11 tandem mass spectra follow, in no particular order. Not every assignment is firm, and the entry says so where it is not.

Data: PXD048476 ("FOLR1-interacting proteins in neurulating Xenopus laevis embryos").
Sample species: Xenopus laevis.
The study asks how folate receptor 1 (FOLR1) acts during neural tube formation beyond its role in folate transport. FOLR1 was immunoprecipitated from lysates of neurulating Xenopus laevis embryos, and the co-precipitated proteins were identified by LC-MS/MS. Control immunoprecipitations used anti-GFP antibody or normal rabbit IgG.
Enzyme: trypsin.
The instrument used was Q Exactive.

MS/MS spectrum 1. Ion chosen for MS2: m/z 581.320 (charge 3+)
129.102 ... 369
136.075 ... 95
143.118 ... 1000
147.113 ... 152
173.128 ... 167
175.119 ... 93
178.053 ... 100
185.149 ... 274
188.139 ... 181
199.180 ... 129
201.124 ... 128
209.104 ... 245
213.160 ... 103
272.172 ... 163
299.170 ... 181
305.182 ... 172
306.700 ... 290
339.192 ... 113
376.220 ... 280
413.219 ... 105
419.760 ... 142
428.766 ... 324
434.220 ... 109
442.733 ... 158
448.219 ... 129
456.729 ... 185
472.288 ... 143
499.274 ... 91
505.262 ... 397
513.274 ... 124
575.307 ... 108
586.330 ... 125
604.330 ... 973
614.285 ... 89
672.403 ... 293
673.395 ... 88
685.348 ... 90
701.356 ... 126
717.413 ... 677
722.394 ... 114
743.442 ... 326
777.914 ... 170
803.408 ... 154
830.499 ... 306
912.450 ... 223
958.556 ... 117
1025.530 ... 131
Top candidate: [+57.0215]-LQNKDQGALIVEASAK [65%]; none of these [35%]
Ion assignments:
129.102 → y1-H2O
143.118 → a1
147.113 → y1
201.124 → y2-NH3
213.160 → internal IV
299.170 → b2
305.182 → y3
376.220 → y4
413.219 → b3
448.219 → b8-NH3^2
456.729 → b8^2
505.262 → y5
513.274 → b9^2
604.330 → y6
717.413 → y7
722.394 → y14^2
777.914 → y15-NH3^2
830.499 → y8
912.450 → b8
958.556 → y10
1025.530 → b9

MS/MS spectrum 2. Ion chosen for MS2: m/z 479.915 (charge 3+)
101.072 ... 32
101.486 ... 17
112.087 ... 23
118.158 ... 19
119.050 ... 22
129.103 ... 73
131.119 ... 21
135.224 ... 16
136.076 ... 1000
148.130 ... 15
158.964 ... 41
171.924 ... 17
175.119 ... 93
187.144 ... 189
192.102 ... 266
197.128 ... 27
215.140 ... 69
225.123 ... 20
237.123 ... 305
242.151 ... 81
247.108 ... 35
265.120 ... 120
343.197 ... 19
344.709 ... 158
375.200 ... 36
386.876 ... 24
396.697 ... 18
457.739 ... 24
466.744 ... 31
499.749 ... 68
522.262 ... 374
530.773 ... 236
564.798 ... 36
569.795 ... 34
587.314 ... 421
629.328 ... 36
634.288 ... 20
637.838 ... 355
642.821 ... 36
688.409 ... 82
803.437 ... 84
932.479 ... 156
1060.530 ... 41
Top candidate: YTIQEDK[+57.0215]KAER [40%]; YTIQEDKK[+57.0215]AER [35%]; none of these [25%]
These differ only in where the modification sits.
Ion assignments (best match):
101.072 → imm. Q
112.087 → imm. R-NH3
136.076 → imm. Y
175.119 → y1
187.144 → internal TI-CO
197.128 → internal TI-H2O
215.140 → internal TI
237.123 → a2
242.151 → internal IQ
247.108 → b2-H2O
265.120 → b2
343.197 → internal TIQ
344.709 → y5^2
375.200 → y3
457.739 → y7-H2O^2
466.744 → y7^2
522.262 → y8-NH3^2
530.773 → y8^2
587.314 → y9^2
629.328 → y10-NH3^2
637.838 → y10^2
688.409 → y5
803.437 → y6
932.479 → y7
1060.530 → y8

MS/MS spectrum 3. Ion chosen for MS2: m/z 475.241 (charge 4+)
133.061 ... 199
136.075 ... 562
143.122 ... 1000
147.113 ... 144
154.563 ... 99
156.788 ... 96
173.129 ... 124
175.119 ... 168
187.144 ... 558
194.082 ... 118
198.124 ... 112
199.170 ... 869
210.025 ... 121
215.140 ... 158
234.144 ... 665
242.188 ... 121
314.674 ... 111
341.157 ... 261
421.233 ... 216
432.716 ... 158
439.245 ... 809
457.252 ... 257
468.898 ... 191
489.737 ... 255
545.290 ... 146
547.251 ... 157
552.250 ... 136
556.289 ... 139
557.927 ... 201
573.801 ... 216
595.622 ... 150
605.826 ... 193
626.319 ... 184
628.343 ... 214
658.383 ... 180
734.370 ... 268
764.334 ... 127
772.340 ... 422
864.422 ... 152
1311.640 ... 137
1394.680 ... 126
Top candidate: IIKSTDFN[+0.9840]NC[+57.0215]QDKVSK [85%]; IIKSTDFNN[+0.9840]C[+57.0215]QDKVSK [10%]
These differ only in where the modification sits.
Elemental formula: C80H132N22O29S; Theoretical neutral mass: 1896.9251 Da; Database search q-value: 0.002; Residues the ladder does not order: S4-D6, C10-V14
Ion assignments (best match):
147.113 → y1
234.144 → y2
432.716 → y7^2
489.737 → y8^2
547.251 → y9^2
557.927 → y14^3
595.622 → y15^3
658.383 → b6
772.340 → y13^2
864.422 → y7

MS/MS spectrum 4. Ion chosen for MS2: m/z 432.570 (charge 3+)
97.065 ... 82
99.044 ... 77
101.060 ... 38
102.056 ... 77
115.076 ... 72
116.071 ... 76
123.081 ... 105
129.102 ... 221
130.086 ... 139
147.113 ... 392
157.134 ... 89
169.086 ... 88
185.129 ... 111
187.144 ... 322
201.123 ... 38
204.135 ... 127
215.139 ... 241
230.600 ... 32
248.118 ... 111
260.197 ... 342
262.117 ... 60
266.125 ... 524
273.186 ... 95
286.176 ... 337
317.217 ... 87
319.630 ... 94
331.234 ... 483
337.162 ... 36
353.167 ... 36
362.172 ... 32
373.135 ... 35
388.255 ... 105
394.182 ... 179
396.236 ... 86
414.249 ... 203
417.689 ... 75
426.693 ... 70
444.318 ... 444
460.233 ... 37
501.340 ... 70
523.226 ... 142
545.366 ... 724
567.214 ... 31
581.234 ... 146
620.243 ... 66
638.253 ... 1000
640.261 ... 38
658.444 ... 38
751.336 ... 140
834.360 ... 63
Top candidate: [+57.0215]-AHQEDITLALK [55%]; AH[+57.0215]QEDITLALK [20%]; none of these [25%]
These differ only in where the modification sits.
Ion assignments (best match):
102.056 → imm. E
129.102 → y1-H2O
130.086 → y1-NH3
147.113 → y1
157.134 → internal LA-CO
185.129 → internal LA
187.144 → internal IT-CO
215.139 → internal IT
260.197 → y2
262.117 → b4^2
266.125 → b2
273.186 → y5^2
286.176 → internal TLA
319.630 → b5^2
331.234 → y3
373.135 → internal QED
394.182 → b3
417.689 → b7-H2O^2
426.693 → b7^2
444.318 → y4
523.226 → b4
545.366 → y5
620.243 → b5-H2O
638.253 → b5
658.444 → y6
751.336 → b6

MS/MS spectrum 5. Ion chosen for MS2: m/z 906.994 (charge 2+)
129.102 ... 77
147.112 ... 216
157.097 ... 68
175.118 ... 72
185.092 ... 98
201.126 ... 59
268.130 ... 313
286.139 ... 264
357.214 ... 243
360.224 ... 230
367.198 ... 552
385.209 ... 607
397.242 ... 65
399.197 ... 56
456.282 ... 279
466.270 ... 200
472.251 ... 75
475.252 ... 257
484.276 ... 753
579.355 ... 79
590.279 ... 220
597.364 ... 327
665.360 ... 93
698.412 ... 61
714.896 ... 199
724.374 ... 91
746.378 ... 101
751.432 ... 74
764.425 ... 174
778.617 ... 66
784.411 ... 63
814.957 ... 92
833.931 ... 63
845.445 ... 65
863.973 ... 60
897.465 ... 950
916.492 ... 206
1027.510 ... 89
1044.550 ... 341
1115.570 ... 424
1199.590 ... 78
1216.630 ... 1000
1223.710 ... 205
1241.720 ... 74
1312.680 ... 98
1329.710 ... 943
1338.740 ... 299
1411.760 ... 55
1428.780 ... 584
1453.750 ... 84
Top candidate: SPTVVITAQAVRN[+0.9840]DNVK [99%]
Elemental formula: C77H133N23O27; Theoretical neutral mass: 1811.9741 Da; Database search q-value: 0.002; Residues the ladder does not order: S1-P2
Ion assignments:
129.102 → y1-H2O
147.112 → y1
157.097 → a2
185.092 → b2
268.130 → b3-H2O
286.139 → b3
357.214 → a4
360.224 → y3
367.198 → b4-H2O
385.209 → b4
397.242 → internal PTVV
456.282 → a5
466.270 → b5-H2O
475.252 → y4
484.276 → b5
579.355 → b6-H2O
590.279 → y5
597.364 → b6
665.360 → y12^2
698.412 → b7
714.896 → y13^2
746.378 → y6
751.432 → b8-H2O
764.425 → y14^2
784.411 → b15^2
814.957 → y15^2
833.931 → b16^2
845.445 → y7
916.492 → y8
1027.510 → y9-NH3
1044.550 → y9
1115.570 → y10
1199.590 → y11-NH3
1216.630 → y11
1223.710 → b12
1312.680 → y12-NH3
1329.710 → y12
1338.740 → b13
1411.760 → y13-NH3
1428.780 → y13
1453.750 → b14

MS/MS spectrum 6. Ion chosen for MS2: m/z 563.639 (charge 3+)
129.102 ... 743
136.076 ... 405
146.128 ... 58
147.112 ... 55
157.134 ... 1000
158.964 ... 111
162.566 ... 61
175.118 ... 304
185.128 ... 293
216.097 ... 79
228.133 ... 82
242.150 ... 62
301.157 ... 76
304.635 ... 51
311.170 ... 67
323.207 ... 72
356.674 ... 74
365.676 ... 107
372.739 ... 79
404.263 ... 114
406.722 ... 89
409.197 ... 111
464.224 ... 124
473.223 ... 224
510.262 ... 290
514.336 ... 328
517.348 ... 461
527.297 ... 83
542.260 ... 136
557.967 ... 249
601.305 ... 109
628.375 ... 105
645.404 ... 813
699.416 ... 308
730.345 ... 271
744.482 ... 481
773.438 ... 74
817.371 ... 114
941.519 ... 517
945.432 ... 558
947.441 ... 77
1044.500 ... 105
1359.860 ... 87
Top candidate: [+57.0215]-SNRVSESQVQLTKR [60%]; none of these [40%]
Ion assignments:
175.118 → y1
216.097 → internal SQ
228.133 → internal QV
242.150 → internal QL
301.157 → b5^2
323.207 → y5^2
356.674 → b6-H2O^2
365.676 → b6^2
372.739 → y6^2
404.263 → y3
409.197 → b7^2
464.224 → b8-H2O^2
473.223 → b8^2
517.348 → y4
557.967 → precursor-NH3^3
601.305 → b5
628.375 → y5-NH3
645.404 → y5
730.345 → b6
744.482 → y6
817.371 → b7
945.432 → b8
1044.500 → b9

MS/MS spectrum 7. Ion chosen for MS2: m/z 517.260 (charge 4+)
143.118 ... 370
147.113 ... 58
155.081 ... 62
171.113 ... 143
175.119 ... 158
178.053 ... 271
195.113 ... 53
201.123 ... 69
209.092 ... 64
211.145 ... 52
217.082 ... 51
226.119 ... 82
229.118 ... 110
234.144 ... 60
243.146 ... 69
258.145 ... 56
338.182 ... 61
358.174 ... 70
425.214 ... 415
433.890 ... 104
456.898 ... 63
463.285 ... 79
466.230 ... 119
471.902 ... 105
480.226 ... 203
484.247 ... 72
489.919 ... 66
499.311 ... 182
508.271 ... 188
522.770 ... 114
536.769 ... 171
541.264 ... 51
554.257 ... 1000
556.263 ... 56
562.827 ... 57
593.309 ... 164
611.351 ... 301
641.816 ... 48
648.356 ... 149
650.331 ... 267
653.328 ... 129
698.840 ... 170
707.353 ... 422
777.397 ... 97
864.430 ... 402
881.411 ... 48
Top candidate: NKN[+0.9840]AQHQHILNNVESYR [80%]; N[+0.9840]KNAQHQHILNNVESYR [5%]
These differ only in where the modification sits.
Ion assignments (best match):
175.119 → y1
201.123 → internal VE-CO
217.082 → internal ES
226.119 → b2-NH3
229.118 → internal VE
243.146 → b2
338.182 → y2
358.174 → b3
425.214 → y3
433.890 → b11^3
471.902 → b12^3
480.226 → b8^2
536.769 → b9^2
554.257 → y4
593.309 → b10^2
641.816 → b11-NH3^2
650.331 → b11^2
653.328 → y5
698.840 → b12-NH3^2
707.353 → b12^2
881.411 → y7

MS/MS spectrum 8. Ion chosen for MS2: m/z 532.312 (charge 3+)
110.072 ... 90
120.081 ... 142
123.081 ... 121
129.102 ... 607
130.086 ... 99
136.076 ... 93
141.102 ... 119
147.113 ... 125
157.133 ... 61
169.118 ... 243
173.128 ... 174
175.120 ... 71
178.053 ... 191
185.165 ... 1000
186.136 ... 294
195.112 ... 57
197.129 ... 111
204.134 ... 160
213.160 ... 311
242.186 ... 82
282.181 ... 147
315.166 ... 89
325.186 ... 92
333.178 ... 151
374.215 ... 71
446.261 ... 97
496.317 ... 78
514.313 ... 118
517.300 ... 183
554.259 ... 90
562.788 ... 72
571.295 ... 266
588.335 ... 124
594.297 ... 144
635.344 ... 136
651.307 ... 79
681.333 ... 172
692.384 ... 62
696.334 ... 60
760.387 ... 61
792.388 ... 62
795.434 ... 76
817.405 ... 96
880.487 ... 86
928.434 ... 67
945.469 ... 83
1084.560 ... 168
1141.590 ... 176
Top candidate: VILKPVQNDAAIE[+57.0215]K [75%]; none of these [25%]
Ion assignments:
129.102 → y1-H2O
130.086 → y1-NH3
147.113 → y1
185.165 → a2
197.129 → internal PV
213.160 → b2
242.186 → internal LK
315.166 → y2-H2O
325.186 → internal PVQ
333.178 → y2
446.261 → y3
517.300 → y4
554.259 → internal PVQND
562.788 → y10-NH3^2
571.295 → y10^2
588.335 → y5
635.344 → y11^2
817.405 → y7
928.434 → y8-NH3
945.469 → y8
1141.590 → y10

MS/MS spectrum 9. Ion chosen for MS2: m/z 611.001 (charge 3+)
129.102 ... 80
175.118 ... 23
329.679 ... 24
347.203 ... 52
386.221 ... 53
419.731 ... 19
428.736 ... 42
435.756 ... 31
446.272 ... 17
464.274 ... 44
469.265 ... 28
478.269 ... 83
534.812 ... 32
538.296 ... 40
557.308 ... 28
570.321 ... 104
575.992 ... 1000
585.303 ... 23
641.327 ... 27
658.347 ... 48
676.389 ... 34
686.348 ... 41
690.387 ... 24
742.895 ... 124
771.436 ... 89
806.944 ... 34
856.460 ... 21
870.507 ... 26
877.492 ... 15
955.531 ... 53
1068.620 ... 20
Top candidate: none found

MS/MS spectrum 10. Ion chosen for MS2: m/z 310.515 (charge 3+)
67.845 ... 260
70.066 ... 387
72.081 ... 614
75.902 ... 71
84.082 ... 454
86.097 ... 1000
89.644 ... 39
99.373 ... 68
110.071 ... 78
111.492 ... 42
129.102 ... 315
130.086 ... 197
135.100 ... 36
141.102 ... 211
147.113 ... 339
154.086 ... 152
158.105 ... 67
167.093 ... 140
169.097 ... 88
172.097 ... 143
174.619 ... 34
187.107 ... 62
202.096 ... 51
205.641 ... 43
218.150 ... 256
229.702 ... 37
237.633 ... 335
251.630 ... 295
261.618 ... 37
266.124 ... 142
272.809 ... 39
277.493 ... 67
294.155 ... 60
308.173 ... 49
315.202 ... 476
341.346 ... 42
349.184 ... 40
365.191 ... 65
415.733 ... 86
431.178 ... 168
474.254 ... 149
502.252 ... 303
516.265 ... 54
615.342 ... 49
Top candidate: VH[+57.0215]AHLPAK [50%]; [+57.0215]-VHAHLPAK [20%]; none of these [30%]
These differ only in where the modification sits.
Ion assignments (best match):
70.066 → imm. P
72.081 → imm. V
84.082 → imm. K-NH3
86.097 → imm. L/I
110.071 → imm. H
129.102 → y1-H2O
130.086 → y1-NH3
141.102 → internal PA-CO
147.113 → y1
158.105 → y3^2
169.097 → internal PA
218.150 → y2
251.630 → b4^2
266.124 → internal H[+57.0215]A
277.493 → y7^3
294.155 → b2
308.173 → b5^2
315.202 → y3
365.191 → b3
415.733 → y7^2
474.254 → a4
502.252 → b4
516.265 → internal H[+57.0215]AHL
615.342 → b5

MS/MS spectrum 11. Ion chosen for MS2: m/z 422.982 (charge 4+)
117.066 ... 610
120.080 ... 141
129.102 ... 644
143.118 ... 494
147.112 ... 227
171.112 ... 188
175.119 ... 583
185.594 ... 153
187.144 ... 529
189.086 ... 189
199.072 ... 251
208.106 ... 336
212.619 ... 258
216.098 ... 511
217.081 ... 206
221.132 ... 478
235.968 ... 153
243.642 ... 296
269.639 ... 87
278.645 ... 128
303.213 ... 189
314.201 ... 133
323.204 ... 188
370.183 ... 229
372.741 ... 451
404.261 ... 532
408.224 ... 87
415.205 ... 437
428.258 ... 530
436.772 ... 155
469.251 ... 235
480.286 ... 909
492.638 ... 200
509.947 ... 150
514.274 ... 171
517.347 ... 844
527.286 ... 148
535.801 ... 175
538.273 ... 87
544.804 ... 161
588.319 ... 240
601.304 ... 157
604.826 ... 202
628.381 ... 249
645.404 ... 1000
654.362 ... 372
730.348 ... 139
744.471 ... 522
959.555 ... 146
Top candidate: [+57.0215]-SNRVSESQVQLTKR [65%]; none of these [35%]
Ion assignments:
117.066 → a1
175.119 → y1
189.086 → internal SE-CO
199.072 → internal SE-H2O
208.106 → b3^2
216.098 → internal SQ
217.081 → internal SE
303.213 → y2
314.201 → y5-H2O^2
323.204 → y5^2
372.741 → y6^2
404.261 → y3
415.205 → b3
428.258 → y7-NH3^2
436.772 → y7^2
480.286 → y8^2
514.274 → b4
517.347 → y4
535.801 → y9-H2O^2
544.804 → y9^2
588.319 → y10^2
601.304 → b5
628.381 → y5-NH3
645.404 → y5
730.348 → b6
744.471 → y6
959.555 → y8